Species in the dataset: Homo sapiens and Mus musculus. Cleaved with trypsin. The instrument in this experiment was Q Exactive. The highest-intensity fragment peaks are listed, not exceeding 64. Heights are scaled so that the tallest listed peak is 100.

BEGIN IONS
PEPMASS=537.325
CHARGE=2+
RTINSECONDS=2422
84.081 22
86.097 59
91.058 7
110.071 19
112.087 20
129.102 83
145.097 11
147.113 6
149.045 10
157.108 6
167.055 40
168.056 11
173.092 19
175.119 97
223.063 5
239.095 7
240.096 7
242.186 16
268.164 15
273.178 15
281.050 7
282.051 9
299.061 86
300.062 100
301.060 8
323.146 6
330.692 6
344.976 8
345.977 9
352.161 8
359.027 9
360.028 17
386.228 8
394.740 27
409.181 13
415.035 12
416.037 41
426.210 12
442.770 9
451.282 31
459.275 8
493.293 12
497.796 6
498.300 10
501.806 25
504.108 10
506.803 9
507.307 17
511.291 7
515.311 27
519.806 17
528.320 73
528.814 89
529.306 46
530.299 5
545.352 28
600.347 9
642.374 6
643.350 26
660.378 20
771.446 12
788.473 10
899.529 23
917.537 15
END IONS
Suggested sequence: TALKDTLRR
Estimated confidence: 70%
Observed mass: 1072.635 Da
Labelled peaks: 175.119: y1 +R, 545.352: y4 +TLR, 273.178: y4++, 660.378: y5 +D, 330.692: y5++, 788.473: y6 +K, 394.740: y6++, 451.282: y7++ +L, 173.092: b2 +TA, 899.529: b8, 157.108: y1-H2O, 642.374: y5-H2O, 643.350: y5-NH3, 771.446: y6-NH3, 386.228: y6-NH3++, 442.770: y7-NH3++, 268.164: b3-H2O, 511.291: b5-H2O, 145.097: a2, 528.320: prec-H2O++, 528.814: prec-NH3++, 242.186: int. LK, 84.081: imm(K-NH3), 86.097: imm(L/I), 112.087: imm(R-NH3)